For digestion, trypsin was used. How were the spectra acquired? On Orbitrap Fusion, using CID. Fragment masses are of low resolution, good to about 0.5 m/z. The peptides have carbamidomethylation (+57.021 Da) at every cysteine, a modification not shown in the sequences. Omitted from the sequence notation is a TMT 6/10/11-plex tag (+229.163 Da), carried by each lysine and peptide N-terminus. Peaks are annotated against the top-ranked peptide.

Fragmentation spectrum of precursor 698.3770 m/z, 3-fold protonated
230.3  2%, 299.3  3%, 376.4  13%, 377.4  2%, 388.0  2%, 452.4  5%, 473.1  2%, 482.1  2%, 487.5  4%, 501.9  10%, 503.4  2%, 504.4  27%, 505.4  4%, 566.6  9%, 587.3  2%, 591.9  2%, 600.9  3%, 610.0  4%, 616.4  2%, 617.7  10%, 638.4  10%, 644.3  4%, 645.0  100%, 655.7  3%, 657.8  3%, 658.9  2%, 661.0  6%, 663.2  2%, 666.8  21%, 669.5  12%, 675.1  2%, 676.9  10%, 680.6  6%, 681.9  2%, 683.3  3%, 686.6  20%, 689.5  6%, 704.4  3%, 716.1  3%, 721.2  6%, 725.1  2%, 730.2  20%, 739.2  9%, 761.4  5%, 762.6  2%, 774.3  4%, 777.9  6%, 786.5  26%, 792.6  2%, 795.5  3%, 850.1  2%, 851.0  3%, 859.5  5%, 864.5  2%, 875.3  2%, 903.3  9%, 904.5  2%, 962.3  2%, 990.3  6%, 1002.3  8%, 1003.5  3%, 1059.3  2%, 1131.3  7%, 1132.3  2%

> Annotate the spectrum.
645.0 (b(5)) | 504.4 (y(2)) | 786.5 (b(14)-H2O++) | 666.8 (b(11)++) | 730.2 (b(13)-H2O++ or b(13)-NH3++) | 376.4 (y(1)) | 501.9 (b(8)++) | 903.3 (b(7)) | 566.6 (b(9)++) | 739.2 (b(13)++) | 1002.3 (b(8)) | 859.5 (b(15)++) | 761.4 (y(5)) | 505.4 (y(2) isotope) | 774.3 (b(6)) | 795.5 (b(14)++) | 704.4 (y(4)) | 1003.5 (b(8) isotope) | 377.4 (y(1) isotope) | 962.3 (y(7))

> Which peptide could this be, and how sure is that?
SVTGAEEVESNGSLQK
How sure: 99%
Close rivals: none

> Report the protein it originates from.
Calpain-2 catalytic subunit (CAPN2, P17655), residues 265 to 280.

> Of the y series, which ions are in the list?
y1, y2, y4, y5 and y7.